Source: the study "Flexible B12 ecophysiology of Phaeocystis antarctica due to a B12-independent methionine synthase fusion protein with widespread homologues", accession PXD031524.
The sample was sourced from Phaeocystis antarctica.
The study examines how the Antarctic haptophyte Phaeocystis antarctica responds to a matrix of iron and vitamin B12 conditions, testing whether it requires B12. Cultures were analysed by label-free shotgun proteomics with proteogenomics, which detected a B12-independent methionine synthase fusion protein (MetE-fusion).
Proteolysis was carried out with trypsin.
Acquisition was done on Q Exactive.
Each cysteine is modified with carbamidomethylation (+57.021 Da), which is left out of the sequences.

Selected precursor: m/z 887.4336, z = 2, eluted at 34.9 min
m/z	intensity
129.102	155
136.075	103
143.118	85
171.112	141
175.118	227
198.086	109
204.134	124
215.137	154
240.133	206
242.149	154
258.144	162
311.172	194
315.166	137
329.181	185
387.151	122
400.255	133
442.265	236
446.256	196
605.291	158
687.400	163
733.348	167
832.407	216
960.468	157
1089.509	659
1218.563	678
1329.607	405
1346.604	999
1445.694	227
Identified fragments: 143.118 = a2, 171.112 = b2, 175.118 = y1, 240.133 = b3-H2O, 258.144 = b3, 311.172 = b4-H2O, 315.166 = int GSAV, 329.181 = b4, 387.151 = int QEE, 605.291 = y5, 733.348 = y6, 832.407 = y7, 960.468 = y8, 1089.509 = y9, 1218.563 = y10, 1329.607 = y11-NH3, 1346.604 = y11, 1445.694 = y12
Likeliest peptide: LGSAVQEEQVQEEATR
Assignment confidence: 0.99
Runners-up: nothing close
PTMs: none
Elemental formula: C72H120N22O30
Mass error: -0.8 ppm
Explained intensity: 77%
Bonds covered: 11 of 15
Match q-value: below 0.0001
Species: Phaeocystis antarctica